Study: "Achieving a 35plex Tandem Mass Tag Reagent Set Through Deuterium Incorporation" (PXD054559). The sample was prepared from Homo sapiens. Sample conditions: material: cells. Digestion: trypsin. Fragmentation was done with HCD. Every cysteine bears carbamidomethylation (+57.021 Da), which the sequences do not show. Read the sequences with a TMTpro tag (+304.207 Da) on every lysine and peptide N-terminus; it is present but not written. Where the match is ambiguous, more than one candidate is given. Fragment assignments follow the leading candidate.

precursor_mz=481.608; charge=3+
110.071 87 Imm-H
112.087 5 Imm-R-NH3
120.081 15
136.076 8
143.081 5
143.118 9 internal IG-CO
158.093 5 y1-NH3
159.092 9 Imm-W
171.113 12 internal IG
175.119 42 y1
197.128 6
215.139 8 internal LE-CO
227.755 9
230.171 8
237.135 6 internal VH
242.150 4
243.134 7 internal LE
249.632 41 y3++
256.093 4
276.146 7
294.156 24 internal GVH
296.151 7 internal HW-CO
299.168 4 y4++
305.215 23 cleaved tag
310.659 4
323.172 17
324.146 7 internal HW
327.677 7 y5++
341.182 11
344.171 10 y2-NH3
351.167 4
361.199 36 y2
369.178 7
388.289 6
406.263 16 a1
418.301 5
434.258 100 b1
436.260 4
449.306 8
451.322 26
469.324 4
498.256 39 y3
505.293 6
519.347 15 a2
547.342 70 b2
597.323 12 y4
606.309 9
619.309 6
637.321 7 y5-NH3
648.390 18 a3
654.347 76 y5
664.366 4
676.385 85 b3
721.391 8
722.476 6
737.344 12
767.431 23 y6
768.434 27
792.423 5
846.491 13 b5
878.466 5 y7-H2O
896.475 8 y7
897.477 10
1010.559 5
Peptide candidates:
1. ELEIGVHWR | very strong
Modifications: only the fixed ones
Molecular formula: C60[13C]7H104N16[15N]2O17
Monoisotopic mass: 1441.8002 Da
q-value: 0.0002
Species: Homo sapiens